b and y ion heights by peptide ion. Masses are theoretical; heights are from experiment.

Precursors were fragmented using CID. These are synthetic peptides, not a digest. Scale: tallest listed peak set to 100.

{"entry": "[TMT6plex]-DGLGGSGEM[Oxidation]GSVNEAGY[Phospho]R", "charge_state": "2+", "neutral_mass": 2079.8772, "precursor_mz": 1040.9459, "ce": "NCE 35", "peak_list": [[345.1971, 94, "b1+"], [402.2186, 15, "b2+"], [418.1486, 4, "y2+"], [475.1701, 18, "y3+"], [515.3027, 43, "b3+"], [516.7109, 7, "y9++"], [546.2072, 56, "y4+"], [572.3242, 28, "b4+"], [629.3456, 20, "b5+"], [675.2498, 8, "y5+"], [716.3776, 29, "b6+"], [726.7767, 8, "y13++"], [755.2874, 6, "y14++"], [773.3991, 25, "b7+"], [789.2927, 43, "y6+"], [840.3402, 2, "y16++"], [868.8509, 4, "y17++"], [888.3611, 20, "y7+"], [902.4417, 81, "b8+"], [975.3931, 24, "y8+"], [1032.4147, 100, "y9+"], [1049.4771, 10, "b9+"], [1106.4985, 14, "b10+"], [1179.4501, 26, "y10+"], [1193.5306, 11, "b11+"], [1292.5990, 27, "b12+"], [1308.4926, 2, "y11+"], [1365.5140, 20, "y12+"], [1406.6420, 15, "b13+"], [1452.5461, 10, "y13+"], [1509.5675, 13, "y14+"], [1535.6846, 35, "b14+"], [1566.5890, 20, "y15+"], [1606.7217, 17, "b15+"], [1663.7430, 3, "b16+"], [1679.6731, 3, "y16+"], [1736.6946, 85, "y17+"], [1906.7727, 8, "b17+"]]}

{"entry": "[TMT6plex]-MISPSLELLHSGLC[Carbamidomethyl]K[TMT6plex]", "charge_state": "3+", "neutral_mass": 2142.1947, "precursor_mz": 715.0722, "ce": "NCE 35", "peak_list": [[361.2107, 5, "b1+"], [376.2757, 18, "y1+"], [397.2256, 1, "y5++"], [465.7551, 20, "y6++"], [474.2948, 11, "b2+"], [522.2971, 8, "y7++"], [536.3064, 36, "y2+"], [561.3268, 17, "b3+"], [578.8391, 45, "y8++"], [643.3604, 3, "y9++"], [649.3904, 17, "y3+"], [658.3796, 6, "b4+"], [675.8863, 50, "b10++"], [699.9025, 8, "y10++"], [706.4119, 43, "y4+"], [719.4023, 18, "b11++"], [743.4185, 5, "y11++"], [745.4116, 13, "b5+"], [747.9130, 9, "b12++"], [791.9448, 9, "y12++"], [793.4440, 100, "y5+"], [804.4551, 28, "b13++"], [835.4609, 7, "y13++"], [858.4957, 10, "b6+"], [884.4704, 14, "b14++"], [892.0029, 9, "y14++"], [930.5029, 47, "y6+"], [987.5382, 57, "b7+"], [1043.5869, 7, "y7+"], [1100.6223, 26, "b8+"], [1156.6710, 3, "y8+"], [1213.7064, 44, "b9+"]]}

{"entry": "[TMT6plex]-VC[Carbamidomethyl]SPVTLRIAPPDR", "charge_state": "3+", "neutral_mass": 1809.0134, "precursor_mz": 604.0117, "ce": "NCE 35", "peak_list": [[175.1190, 7, "y1+"], [329.2386, 5, "b1+"], [387.1987, 2, "y3+"], [469.2825, 2, "y8++"], [484.2514, 13, "y4+"], [489.2693, 4, "b2+"], [555.2885, 9, "y5+"], [569.3406, 2, "y10++"], [571.8313, 18, "b8++"], [576.3013, 9, "b3+"], [617.8669, 2, "y11++"], [628.3734, 4, "b9++"], [661.3830, 3, "y12++"], [663.8919, 35, "b10++"], [668.3726, 12, "y6+"], [712.4183, 3, "b11++"], [741.3983, 17, "y13++"], [760.9446, 3, "b12++"], [772.4225, 7, "b5+"], [818.4581, 100, "b13++"], [873.4702, 5, "b6+"], [986.5542, 1, "b7+"], [1326.7765, 1, "b10+"], [1481.7893, 1, "y13+"]]}

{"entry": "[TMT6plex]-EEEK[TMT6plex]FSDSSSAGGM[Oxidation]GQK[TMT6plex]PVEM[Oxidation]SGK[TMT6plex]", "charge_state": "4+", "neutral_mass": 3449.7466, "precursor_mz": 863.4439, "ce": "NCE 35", "peak_list": [[488.2554, 9, "b2+"], [662.3453, 100, "b7++"], [749.3773, 9, "b9++"], [792.8933, 9, "b10++"], [820.4158, 45, "b17+++"], [826.4066, 18, "y20+++"], [828.4119, 18, "b11++"], [841.4545, 18, "y11++"], [885.4333, 18, "b13++"], [898.4760, 9, "y13++"], [928.8037, 18, "b20+++"], [992.5284, 18, "y7+"], [1064.5426, 27, "y17++"]]}

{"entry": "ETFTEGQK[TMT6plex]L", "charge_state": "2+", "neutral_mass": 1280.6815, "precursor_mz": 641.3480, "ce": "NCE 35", "peak_list": [[231.0975, 2, "b2+"], [378.1660, 3, "b3+"], [452.7687, 8, "y6++"], [479.2137, 4, "b4+"], [489.3598, 42, "y2+"], [526.3029, 28, "y7++"], [575.8007, 100, "b8++"], [576.8267, 4, "y8++"], [608.2562, 23, "b5+"], [617.4184, 11, "y3+"], [665.2777, 3, "b6+"], [674.4398, 61, "y4+"], [793.3363, 10, "b7+"], [803.4824, 19, "y5+"], [904.5301, 16, "y6+"], [1051.5985, 2, "y7+"]]}

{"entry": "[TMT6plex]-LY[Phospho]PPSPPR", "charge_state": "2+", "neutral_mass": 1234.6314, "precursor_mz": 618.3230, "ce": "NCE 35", "peak_list": [[175.1190, 3, "y1+"], [272.1717, 6, "y2+"], [343.2543, 11, "b1+"], [369.2245, 100, "y3+"], [456.2565, 1, "y4+"], [553.3093, 2, "y5+"], [586.2839, 57, "b2+"], [650.3621, 22, "y6+"], [683.3367, 2, "b3+"], [780.3895, 1, "b4+"], [867.4215, 20, "b5+"], [893.3917, 9, "y7+"], [964.4742, 2, "b6+"], [1061.5270, 5, "b7+"]]}

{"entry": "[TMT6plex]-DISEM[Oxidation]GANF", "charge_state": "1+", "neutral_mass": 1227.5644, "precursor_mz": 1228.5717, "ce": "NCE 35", "peak_list": [[345.1971, 7, "b1+"], [458.2812, 27, "b2+"], [545.3132, 25, "b3+"], [555.2231, 1, "y5+"], [674.3558, 79, "b4+"], [771.2978, 3, "y7+"], [821.3912, 34, "b5+"], [878.4127, 24, "b6+"], [884.3818, 7, "y8+"], [949.4498, 70, "b7+"], [1063.4928, 100, "b8+"]]}

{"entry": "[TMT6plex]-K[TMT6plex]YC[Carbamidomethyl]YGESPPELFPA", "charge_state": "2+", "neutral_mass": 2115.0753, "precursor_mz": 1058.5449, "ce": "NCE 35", "peak_list": [[673.3555, 2, "y6+"], [722.3708, 2, "b8++"], [770.4083, 7, "y7+"], [835.4185, 32, "b10++"], [857.4404, 1, "y8+"], [891.9604, 64, "b11++"], [965.4947, 100, "b12++"], [1014.0211, 1, "b13++"], [1073.5854, 1, "b4+"], [1259.6494, 7, "b6+"], [1346.6815, 16, "b7+"], [1782.9137, 2, "b11+"], [1929.9821, 2, "b12+"]]}

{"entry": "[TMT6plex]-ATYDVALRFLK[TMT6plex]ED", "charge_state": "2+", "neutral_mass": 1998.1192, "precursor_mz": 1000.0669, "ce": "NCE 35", "peak_list": [[301.2073, 2, "b1+"], [402.2550, 4, "b2+"], [560.3217, 2, "b8++"], [565.3184, 3, "b3+"], [610.8636, 2, "y8++"], [620.3453, 7, "y3+"], [660.3979, 31, "y9++"], [680.3453, 54, "b4+"], [690.3979, 1, "b10++"], [717.9113, 4, "y10++"], [733.4293, 5, "y4+"], [779.4137, 9, "b5+"], [799.4430, 3, "y11++"], [849.9669, 3, "y12++"], [850.4508, 12, "b6+"], [869.0268, 53, "b11++"], [880.4977, 12, "y5+"], [933.5481, 100, "b12++"], [963.5349, 8, "b7+"], [1036.5989, 4, "y6+"], [1119.6360, 6, "b8+"], [1149.6830, 5, "y7+"], [1220.7201, 6, "y8+"], [1266.7043, 3, "b9+"], [1319.7885, 33, "y9+"], [1379.7885, 7, "b10+"], [1434.8154, 3, "y10+"], [1597.8788, 3, "y11+"], [1698.9264, 4, "y12+"]]}

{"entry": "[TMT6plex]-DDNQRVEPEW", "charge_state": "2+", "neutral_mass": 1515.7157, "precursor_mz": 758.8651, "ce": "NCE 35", "peak_list": [[345.1971, 26, "b1+"], [429.7170, 11, "b5++"], [431.1925, 11, "y3+"], [460.2241, 94, "b2+"], [479.2512, 6, "b6++"], [543.7725, 58, "b7++"], [574.2670, 5, "b3+"], [592.2989, 5, "b8++"], [656.8202, 56, "b9++"], [659.3035, 2, "y5+"], [702.3256, 4, "b4+"], [815.4046, 2, "y6+"], [858.4267, 4, "b5+"], [943.4632, 3, "y7+"], [957.4951, 4, "b6+"], [1057.5061, 100, "y8+"], [1086.5377, 16, "b7+"], [1172.5331, 20, "y9+"]]}